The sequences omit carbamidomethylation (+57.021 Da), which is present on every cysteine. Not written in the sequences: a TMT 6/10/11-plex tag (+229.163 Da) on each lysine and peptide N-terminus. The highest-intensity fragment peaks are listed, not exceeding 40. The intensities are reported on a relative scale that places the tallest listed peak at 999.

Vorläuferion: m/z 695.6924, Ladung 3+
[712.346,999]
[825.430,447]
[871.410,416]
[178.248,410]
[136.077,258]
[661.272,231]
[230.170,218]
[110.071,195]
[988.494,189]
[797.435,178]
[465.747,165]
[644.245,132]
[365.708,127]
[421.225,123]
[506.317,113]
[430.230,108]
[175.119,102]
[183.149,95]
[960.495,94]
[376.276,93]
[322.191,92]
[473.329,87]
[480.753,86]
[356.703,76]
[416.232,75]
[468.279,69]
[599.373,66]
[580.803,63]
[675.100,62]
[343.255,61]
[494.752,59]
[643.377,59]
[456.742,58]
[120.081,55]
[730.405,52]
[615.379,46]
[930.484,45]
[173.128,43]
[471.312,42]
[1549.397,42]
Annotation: immonium H 110.071 | immonium Y 136.077 | y1 175.119 | whole tag 230.170 | b2 468.279 | b6++ 494.752 | y5-NH3 644.245 | y5 661.272 | b4 712.346 | a5 797.435 | b5 825.430 | y7 871.410 | a6 960.495 | b6 988.494
Plausible peptides:
#1 THEDLYIIPIPNCDR 99%
Formula: C89[13C]4H146N23[15N]O28S
Mass error: -0.5 ppm
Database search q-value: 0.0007
Organism: Homo sapiens
Residues the ladder does not order: T1-H2, E3-D4, P9-I10, P11-D14

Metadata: Origin (species): Homo sapiens. Experimental condition: material: secretome (cell culture supernatant). For digestion, trypsin was used. Instrument used: Q Exactive.